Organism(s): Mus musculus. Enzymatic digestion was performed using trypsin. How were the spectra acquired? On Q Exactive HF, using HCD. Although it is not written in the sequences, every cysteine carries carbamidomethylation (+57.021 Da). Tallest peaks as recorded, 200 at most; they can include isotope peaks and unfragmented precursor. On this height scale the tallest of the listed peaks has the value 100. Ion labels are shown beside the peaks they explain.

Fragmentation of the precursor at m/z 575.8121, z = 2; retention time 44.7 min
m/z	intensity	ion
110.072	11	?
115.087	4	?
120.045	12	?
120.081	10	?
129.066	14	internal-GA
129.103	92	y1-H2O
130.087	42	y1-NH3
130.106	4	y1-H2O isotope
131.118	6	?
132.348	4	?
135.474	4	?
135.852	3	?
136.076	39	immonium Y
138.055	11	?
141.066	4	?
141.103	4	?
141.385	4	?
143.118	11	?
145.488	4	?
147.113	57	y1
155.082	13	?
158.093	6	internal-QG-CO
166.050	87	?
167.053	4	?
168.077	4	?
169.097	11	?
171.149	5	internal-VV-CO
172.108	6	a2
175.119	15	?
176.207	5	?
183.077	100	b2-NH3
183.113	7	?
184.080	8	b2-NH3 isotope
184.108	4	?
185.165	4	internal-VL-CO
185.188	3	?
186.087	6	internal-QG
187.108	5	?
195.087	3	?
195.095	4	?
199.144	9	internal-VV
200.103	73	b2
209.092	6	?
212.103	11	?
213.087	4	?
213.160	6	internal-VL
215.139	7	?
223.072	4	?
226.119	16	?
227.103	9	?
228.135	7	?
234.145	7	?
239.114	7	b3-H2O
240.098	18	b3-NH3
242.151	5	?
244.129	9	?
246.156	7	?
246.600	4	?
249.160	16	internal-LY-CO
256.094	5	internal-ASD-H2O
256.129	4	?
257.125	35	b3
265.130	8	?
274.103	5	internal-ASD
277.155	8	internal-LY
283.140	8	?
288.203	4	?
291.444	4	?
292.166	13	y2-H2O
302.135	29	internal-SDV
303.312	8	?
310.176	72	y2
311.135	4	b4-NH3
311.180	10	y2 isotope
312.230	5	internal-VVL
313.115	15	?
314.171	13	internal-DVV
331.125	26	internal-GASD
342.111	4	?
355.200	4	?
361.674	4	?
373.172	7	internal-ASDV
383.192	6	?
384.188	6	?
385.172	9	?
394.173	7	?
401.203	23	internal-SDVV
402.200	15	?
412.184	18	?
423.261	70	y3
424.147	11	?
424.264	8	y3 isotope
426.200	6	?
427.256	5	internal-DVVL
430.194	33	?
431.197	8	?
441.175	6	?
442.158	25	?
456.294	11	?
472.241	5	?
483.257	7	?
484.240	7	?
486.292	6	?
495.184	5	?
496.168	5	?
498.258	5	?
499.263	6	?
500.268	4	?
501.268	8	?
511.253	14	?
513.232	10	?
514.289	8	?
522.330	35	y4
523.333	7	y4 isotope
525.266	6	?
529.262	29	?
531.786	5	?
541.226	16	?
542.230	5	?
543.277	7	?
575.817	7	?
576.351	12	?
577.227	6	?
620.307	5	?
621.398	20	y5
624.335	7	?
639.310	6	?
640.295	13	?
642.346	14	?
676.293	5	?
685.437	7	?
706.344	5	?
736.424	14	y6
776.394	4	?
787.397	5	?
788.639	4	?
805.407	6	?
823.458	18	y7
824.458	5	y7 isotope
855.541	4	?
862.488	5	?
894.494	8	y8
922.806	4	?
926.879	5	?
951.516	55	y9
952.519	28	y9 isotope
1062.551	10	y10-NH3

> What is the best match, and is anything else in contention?
AQGASDVVLYK, probability 99%

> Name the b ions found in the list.
b2 and b3.

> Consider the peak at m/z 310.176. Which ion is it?
Ion y2 is the peak at m/z 310.176: the last 2 residues (YK), charge 1+.

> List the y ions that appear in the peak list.
y1, y2, y3, y4, y5, y6, y7, y8 and y9.